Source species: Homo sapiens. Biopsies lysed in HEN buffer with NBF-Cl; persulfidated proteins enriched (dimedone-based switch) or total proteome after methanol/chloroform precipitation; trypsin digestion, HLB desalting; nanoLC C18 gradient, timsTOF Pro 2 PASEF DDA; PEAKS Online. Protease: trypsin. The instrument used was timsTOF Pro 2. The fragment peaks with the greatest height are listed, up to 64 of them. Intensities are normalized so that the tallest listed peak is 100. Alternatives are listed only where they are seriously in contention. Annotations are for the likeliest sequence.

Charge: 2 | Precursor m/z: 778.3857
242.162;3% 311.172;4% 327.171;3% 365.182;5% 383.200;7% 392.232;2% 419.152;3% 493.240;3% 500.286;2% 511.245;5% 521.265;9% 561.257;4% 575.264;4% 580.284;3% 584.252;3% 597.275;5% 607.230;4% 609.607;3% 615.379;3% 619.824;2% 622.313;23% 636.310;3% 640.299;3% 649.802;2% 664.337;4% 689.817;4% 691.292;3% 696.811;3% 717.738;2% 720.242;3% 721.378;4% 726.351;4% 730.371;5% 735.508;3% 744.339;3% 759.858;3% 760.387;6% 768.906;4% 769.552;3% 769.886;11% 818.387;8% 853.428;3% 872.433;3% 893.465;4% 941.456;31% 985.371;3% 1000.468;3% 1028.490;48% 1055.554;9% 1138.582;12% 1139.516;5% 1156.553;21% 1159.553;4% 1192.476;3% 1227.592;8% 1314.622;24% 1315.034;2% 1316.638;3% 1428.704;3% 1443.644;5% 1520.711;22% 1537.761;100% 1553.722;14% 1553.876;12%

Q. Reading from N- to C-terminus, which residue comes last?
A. R = arginine.

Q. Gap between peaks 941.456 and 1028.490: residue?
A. A residue mass of 87.032, that of serine (S), matches the observed gap of 87.034.

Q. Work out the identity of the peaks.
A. b3-H2O+ 311.172 | b5-NH3+ 511.245 | y5+ 521.265 | y6+ 622.313 | y7+ 721.378 | y8-H2O+ 760.387 | y9+ 941.456 | y10+ 1028.490 | y11-NH3+ 1139.516 | y11+ 1156.553 | y12+ 1227.592 | y13+ 1314.622

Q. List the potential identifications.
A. QLSAQSYGVTSSTAR (very high)

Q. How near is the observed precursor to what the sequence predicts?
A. Computed m/z 778.3892, giving -4.5 ppm error.